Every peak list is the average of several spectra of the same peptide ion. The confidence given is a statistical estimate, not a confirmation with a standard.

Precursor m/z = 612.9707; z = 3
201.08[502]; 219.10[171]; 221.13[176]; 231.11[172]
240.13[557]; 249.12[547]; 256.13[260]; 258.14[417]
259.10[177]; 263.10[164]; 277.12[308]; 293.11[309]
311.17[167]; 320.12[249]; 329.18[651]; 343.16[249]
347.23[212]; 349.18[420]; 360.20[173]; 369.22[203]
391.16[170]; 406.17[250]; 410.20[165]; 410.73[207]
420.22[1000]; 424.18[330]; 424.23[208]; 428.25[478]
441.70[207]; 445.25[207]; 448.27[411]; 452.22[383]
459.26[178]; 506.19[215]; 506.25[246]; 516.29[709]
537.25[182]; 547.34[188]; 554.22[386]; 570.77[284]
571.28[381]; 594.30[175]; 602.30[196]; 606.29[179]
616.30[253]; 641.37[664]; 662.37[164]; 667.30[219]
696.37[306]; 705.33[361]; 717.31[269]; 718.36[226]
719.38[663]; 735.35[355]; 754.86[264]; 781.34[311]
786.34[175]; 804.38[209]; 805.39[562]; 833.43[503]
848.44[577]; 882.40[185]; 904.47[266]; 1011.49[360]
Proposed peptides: {"GTVAVGFDADANGDVTTVK": 0.99}
Elemental formula: C78H125N21O30
Explained intensity: 30%
Bond coverage: 10 of 18
Order not shown by the fragments: G1-V3, G6-D10, T17-K19
Fragment matches: 240.13 = b3-18 | 258.14 = b3 | 311.17 = b4-18 | 320.12 = int(GFD) | 329.18 = b4 | 347.23 = y3 | 360.20 = y7^2+ | 391.16 = int(GFDA) | 428.25 = b5 | 448.27 = y4 | 537.25 = y11-17^2+ | 547.34 = y5 | 662.37 = y6 | 705.33 = y14^2+ | 719.38 = y7 | 754.86 = y15^2+ | 833.43 = y8 | 904.47 = y9

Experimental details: The sample analysed here came from Zea mays. Fragmentation type: CID.